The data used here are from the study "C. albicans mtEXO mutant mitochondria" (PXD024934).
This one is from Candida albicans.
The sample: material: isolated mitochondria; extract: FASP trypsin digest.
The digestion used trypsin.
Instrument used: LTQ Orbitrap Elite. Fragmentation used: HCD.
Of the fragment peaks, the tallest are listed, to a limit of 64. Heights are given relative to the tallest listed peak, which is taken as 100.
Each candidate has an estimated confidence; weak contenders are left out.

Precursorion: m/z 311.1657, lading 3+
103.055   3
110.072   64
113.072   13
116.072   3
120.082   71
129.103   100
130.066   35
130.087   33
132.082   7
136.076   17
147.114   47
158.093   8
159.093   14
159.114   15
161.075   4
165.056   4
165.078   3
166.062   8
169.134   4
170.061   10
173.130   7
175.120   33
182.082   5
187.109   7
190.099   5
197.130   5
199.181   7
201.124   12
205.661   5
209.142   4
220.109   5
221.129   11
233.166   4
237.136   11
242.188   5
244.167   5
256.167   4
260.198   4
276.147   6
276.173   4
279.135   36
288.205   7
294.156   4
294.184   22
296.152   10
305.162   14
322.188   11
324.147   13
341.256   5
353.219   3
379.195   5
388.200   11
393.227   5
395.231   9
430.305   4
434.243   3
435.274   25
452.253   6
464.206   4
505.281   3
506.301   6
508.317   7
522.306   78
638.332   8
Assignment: GVHWGTFK (confidence 0.99)
Calculated monoisotopic mass: 930.4712 Da | Error: +4.4 ppm | Bonds covered: 6 of 7 | Precursor neutral mass: 930.475 Da | Order not shown by the fragments: G1-V2
Peak identities: 110.072 -> immonium H | 120.082 -> immonium F | 129.103 -> a2 | 130.087 -> y1-NH3 | 147.114 -> y1 | 159.093 -> immonium W | 209.142 -> internal-VH-CO | 237.136 -> internal-VH | 276.147 -> b3-H2O | 276.173 -> y2-H2O | 294.156 -> b3 | 294.184 -> y2 | 296.152 -> internal-HW-CO | 305.162 -> parent-H2O+++ | 324.147 -> internal-HW | 379.195 -> y6-H2O++ | 388.200 -> y6++ | 395.231 -> y3 | 434.243 -> y4-H2O | 452.253 -> y4 | 638.332 -> y5